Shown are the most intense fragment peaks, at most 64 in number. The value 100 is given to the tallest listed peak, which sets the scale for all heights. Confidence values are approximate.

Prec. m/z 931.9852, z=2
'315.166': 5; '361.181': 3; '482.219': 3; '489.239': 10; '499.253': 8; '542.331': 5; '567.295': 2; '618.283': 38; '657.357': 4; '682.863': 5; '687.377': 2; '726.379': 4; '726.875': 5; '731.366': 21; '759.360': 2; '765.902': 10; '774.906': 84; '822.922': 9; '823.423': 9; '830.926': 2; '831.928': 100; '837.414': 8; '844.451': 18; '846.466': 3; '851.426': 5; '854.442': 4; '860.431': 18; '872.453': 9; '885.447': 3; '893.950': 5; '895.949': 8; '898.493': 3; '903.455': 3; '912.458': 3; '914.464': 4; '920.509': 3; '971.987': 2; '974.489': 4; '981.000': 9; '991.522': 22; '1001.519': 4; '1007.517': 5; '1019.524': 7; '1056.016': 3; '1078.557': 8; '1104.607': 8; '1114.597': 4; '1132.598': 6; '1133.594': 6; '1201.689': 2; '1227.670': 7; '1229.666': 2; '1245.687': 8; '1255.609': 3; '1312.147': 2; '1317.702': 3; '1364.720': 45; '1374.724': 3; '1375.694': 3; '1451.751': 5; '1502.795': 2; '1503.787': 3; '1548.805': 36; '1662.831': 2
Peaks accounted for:
* 361.181 = y3+ +GER
* 489.239 = y4+ +Q
* 618.283 = y5+ +E
* 731.366 = y6+ +I
* 844.451 = y7+ +L
* 991.522 = y8+ +F
* 1104.607 = y9+ +L
* 1364.720 = y11+ +PY
* 682.863 = y11++
* 1451.751 = y12+ +S
* 726.379 = y12++
* 1548.805 = y13+ +P
* 774.906 = y13++
* 1662.831 = y14+ +N
* 831.928 = y14++
* 315.166 = b3+ +SIN
* 499.253 = b5+ +PS
* 759.360 = b7+ +PY
* 872.453 = b8+ +L
* 1019.524 = b9+ +F
* 1132.598 = b10+ +L
* 1245.687 = b11+ +I
* 1374.724 = b12+ +E
* 1502.795 = b13+ +Q
* 974.489 = y8-NH3+
* 765.902 = y13-H2O++
* 822.922 = y14-H2O++
* 823.423 = y14-NH3++
* 482.219 = b5-NH3+
* 854.442 = b8-H2O+
* 1001.519 = b9-H2O+
* 1114.597 = b10-H2O+
* 1227.670 = b11-H2O+
* 726.875 = y12++ 13C
* 1133.594 = b10+ 13C
* 1503.787 = b13+ 13C
Putative peptide: SINPSPYLFLIEQGER
Match probability: 99%
Competing matches: none close
Mods: none | Theoretical neutral mass: 1861.9574 Da | Matched intensity: 81% | Bonds covered: 11 of 15 | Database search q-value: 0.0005 | Residues the ladder does not order: S1-I2, P6-Y7, G14-R16

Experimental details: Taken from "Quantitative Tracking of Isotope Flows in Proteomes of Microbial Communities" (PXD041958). Recorded for this sample: organism: acid mine drainage microbial community; material: biofilm; time: time point 0; setting: laboratory bioreactor, 40 °C, aerobic. Digestion enzyme: trypsin. Fragmentation by CID; spectra measured on LTQ Orbitrap Velos.